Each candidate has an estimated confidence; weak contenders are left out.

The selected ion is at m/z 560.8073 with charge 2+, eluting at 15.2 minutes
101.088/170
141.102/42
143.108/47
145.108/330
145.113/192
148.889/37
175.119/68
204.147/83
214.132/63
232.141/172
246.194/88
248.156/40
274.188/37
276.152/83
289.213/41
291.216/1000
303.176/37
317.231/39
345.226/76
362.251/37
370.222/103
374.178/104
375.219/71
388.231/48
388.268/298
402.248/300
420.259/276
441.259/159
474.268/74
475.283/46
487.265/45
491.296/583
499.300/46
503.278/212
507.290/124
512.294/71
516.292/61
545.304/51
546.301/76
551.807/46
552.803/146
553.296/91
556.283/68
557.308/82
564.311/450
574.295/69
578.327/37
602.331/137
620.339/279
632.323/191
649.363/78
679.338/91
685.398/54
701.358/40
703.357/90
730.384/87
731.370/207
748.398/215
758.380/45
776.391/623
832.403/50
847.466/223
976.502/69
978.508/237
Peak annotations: 145.108: whole tag | 204.147: a1 | 232.141: b1 | 274.188: y1-17 | 291.216: y1 | 317.231: a2 | 345.226: b2 | 402.248: y2-18 | 420.259: y2 | 507.290: y3 | 546.301: y4-18 | 551.807: precursor-18^2 | 557.308: b4 | 564.311: y4 | 679.338: y5 | 701.358: b6 | 758.380: y6-18 | 776.391: y6
Leading candidate: [iTRAQ4plex]-SIPDGSEK[iTRAQ4plex]
Conf.: firm, 99%
Formula: C42[13C]6H81N11[15N]2O17
Calculated mass: 1119.6015 Da
Mass error: -1.3 ppm
From protein: Hexokinase-1 (HK1, P19367)
Residues: 70-77

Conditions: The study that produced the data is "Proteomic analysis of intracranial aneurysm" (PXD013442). The biological source of the sample is Homo sapiens. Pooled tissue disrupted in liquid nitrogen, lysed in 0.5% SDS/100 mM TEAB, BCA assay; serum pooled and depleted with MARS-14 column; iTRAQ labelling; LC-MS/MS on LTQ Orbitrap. Experimental condition: material: brain vessel tissue; groups in itraq mix: control and three intracranial aneurysm subgroups (pooled). The proteins had been digested by trypsin. Instrument: LTQ Orbitrap (fragmentation by HCD).